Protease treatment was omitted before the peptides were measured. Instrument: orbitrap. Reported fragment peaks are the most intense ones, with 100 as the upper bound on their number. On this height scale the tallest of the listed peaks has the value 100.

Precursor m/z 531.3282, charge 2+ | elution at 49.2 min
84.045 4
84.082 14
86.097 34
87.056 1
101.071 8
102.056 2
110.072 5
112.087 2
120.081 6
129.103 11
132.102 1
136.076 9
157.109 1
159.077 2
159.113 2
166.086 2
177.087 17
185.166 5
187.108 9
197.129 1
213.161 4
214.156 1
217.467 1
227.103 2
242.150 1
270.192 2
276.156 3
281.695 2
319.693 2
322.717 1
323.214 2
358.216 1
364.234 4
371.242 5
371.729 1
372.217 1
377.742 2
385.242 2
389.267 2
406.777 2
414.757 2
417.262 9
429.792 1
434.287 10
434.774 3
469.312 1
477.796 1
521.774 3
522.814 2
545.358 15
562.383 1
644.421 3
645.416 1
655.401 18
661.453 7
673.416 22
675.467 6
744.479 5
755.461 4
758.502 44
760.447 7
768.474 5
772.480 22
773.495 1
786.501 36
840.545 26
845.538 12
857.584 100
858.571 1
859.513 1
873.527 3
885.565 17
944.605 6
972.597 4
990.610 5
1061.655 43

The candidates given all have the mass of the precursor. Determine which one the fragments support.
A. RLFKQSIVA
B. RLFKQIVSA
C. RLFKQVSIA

B
Count the b and y ions that match: 7 for A, 9 for B and 7 for C.

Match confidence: 0.99
Ion assignments:
imm. Q-NH3 84.05
imm. K-NH3 84.08
imm. L/I 86.10
imm. Q 101.07
imm. R-NH3 112.09
imm. F 120.08
y2-H2O 159.08
y2 177.09
b2 270.19
y3 276.16
b6-NH3(2+) 385.24
a3 389.27
b3 417.26
b7-H2O(2+) 434.29
b7-NH3(2+) 434.77
int. KQIV 469.31
b8-H2O(2+) 477.80
precursor-NH3(2+) 522.81
b4 545.36
a5 645.42
b5-H2O 655.40
b5 673.42
a6 758.50
b6 786.50
b7 885.57
a8 944.61
b8 972.60
precursor 1061.66